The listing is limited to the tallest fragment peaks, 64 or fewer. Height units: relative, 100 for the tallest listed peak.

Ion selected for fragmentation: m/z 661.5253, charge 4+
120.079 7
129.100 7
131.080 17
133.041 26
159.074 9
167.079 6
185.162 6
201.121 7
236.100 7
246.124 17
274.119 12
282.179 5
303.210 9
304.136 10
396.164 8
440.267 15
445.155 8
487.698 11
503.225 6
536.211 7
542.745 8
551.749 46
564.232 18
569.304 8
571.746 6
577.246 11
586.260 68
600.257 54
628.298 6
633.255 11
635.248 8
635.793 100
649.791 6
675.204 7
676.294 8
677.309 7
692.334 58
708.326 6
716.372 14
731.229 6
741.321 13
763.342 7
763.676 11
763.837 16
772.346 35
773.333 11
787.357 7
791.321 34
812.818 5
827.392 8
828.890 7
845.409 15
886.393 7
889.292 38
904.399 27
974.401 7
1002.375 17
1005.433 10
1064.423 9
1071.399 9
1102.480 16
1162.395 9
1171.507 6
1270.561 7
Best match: SAS(+79.97)PHDVDLC(+57.02)LVS(+79.97)PC(+57.02)EFEHRK (80%); or S(+79.97)ASPHDVDLC(+57.02)LVS(+79.97)PC(+57.02)EFEHRK (20%)
The doubt is over which residue is modified.
Protein: Microtubule-associated protein 1S (MAP1S, Q66K74)
Position in protein: 729-749
Neutral mass: 2642.072 Da
Matched peaks under the best match:
- F immonium, 120.08
- y1-H2O+, 129.10
- a2+, 131.08
- C(cam) immonium, 133.04
- b2+, 159.07
- internal LC(+57.02)-CO, 246.12
- internal LC(+57.02), 274.12
- y2+, 303.21
- b8-H3PO4++, 396.16
- y3+, 440.27
- b8++, 445.16
- y7++, 503.23
- y8-H2O++, 542.75
- y8++, 551.75
- internal PHDVD, 564.23
- y4+, 569.30
- y9-H3PO4++, 586.26
- y9++, 635.25
- y10-H3PO4++, 635.79
- b6+, 675.20
- b7-H3PO4+, 676.29
- internal PHDVDL, 677.31
- y11-H3PO4++, 692.33
- y5+, 716.37
- y11++, 741.32
- y12-H3PO4++, 772.35
- y18+++, 773.33
- b8-H3PO4+, 791.32
- y12-NH3++, 812.82
- y6-H2O+, 827.39
- y13-H3PO4++, 828.89
- y6+, 845.41
- y14-H3PO4++, 886.39
- b8+, 889.29
- b9-H3PO4+, 904.40
- b9+, 1002.38
- y7+, 1005.43
- b10-H3PO4+, 1064.42
- y8+, 1102.48
- b10+, 1162.40
- y9-H3PO4+, 1171.51
- y10-H3PO4+, 1270.56

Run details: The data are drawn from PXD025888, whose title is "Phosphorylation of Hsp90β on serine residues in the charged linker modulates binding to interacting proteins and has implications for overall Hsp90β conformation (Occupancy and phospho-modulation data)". Source organism: Homo sapiens. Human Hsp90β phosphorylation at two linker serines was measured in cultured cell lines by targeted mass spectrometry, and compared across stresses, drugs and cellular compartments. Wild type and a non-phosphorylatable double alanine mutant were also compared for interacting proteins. Instrument of acquisition: Orbitrap Fusion.